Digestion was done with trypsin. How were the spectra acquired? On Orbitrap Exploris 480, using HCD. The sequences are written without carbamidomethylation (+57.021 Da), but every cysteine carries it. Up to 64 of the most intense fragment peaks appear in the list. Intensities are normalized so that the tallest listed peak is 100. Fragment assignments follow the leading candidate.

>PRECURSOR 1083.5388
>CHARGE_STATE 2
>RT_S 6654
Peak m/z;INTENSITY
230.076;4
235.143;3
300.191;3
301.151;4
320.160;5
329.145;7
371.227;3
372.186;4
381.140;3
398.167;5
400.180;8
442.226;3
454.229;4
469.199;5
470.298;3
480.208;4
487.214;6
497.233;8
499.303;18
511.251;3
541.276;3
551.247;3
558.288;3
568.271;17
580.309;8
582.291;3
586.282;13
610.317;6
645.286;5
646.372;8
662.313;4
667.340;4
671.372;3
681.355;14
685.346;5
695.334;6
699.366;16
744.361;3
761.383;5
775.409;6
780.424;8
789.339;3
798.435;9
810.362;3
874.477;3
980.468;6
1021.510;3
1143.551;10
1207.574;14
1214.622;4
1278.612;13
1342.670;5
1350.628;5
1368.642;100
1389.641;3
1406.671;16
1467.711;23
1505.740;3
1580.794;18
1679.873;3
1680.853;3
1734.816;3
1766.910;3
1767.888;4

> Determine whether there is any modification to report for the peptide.
Negative.

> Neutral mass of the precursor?
Take the m/z, subtract 1.00728, multiply what remains by 2, and you get 2165.063 Da.

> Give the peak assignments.
580.309 y5, 695.334 y6, 810.362 y7, 980.468 y9, 1368.642 y12, 1467.711 y13, 1580.794 y14, 1679.873 y15, 230.076 b3, 329.145 b4, 400.180 b5, 487.214 b6, 586.282 b7, 699.366 b8, 798.435 b9, 1350.628 y12-H2O, 469.199 b6-H2O, 568.271 b7-H2O, 681.355 b8-H2O, 780.424 b9-H2O, 301.151 a4, 372.186 a5, 558.288 a7, 671.372 a8, 300.191 int(SVI), 371.227 int(ASVI)

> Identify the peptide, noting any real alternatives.
GGDVASVIVPQYGLDDGTFQK - 99%